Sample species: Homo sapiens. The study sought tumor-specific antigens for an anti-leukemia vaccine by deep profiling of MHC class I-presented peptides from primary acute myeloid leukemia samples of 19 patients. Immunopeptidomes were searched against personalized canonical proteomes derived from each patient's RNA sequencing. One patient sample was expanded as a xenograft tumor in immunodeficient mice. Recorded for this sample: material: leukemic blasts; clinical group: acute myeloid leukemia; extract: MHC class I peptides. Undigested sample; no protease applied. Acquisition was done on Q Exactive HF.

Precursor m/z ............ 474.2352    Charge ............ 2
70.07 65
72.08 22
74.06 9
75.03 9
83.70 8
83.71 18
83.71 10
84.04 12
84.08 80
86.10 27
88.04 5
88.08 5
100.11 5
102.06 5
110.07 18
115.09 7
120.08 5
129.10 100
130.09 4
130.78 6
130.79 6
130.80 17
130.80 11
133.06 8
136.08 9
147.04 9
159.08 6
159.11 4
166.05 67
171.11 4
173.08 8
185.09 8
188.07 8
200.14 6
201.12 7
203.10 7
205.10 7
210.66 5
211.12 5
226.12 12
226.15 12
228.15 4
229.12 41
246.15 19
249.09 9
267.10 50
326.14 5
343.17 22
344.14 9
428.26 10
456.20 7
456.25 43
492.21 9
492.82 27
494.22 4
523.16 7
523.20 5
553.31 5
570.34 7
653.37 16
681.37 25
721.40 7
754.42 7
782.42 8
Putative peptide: ARDLPQTM[Oxidation] (prob. 0.99)
Calculated monoisotopic mass: 946.4542 Da
Mass error: +1.7 ppm
Intensity explained: 42%
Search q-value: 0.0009
Species: Homo sapiens
Order not fixed by the main ion series: A1-R2
Fragment assignments:
* 166.05 = y1+
* 267.10 = y2+
* 492.21 = y4+
* 228.15 = b2+
* 343.17 = b3+
* 456.25 = b4+
* 553.31 = b5+
* 681.37 = b6+
* 782.42 = b7+
* 102.06 = y1-CH4SO+
* 203.10 = y2-CH4SO+
* 249.09 = y2-H2O+
* 211.12 = b2-NH3+
* 326.14 = b3-NH3+
* 428.26 = a4+
* 653.37 = a6+
* 754.42 = a7+
* 70.07 = P immonium
* 74.06 = T immonium
* 84.04 = Q-NH3 immonium
* 86.10 = L/I immonium
* 88.04 = D immonium